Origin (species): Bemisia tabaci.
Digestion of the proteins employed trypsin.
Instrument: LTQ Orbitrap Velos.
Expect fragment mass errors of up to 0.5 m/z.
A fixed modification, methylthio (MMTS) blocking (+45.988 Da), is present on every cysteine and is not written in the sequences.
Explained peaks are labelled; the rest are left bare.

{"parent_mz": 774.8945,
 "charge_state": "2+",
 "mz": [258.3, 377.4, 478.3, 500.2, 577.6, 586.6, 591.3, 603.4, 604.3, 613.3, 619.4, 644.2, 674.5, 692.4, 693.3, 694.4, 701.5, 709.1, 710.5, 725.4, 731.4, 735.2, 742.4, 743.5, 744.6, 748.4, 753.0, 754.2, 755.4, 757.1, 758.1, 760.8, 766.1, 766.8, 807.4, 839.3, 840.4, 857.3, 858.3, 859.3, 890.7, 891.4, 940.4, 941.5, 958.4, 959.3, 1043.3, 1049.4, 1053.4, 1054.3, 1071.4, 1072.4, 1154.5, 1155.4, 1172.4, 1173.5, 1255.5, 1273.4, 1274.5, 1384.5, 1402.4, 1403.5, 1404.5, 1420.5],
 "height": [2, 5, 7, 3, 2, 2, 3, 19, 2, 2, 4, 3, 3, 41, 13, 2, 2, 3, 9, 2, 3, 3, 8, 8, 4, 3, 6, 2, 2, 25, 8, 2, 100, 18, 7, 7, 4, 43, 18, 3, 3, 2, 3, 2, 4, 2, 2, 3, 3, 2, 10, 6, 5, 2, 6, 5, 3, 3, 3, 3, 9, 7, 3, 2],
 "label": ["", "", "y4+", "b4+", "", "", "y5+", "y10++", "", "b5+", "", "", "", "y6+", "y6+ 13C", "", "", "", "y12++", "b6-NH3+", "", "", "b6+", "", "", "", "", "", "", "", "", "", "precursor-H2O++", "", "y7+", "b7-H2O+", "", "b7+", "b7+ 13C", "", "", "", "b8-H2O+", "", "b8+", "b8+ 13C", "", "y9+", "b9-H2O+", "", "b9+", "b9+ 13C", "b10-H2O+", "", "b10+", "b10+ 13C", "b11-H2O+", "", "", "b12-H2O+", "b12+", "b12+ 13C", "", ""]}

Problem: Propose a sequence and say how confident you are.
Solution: EVDRLEDTLTTEK
Conf.: 99%

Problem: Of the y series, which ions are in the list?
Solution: y4, y5, y6, y7, y9, y10 and y12.

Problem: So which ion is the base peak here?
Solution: Peak at m/z 766.1, assigned precursor-H2O++: the whole peptide after loss of water.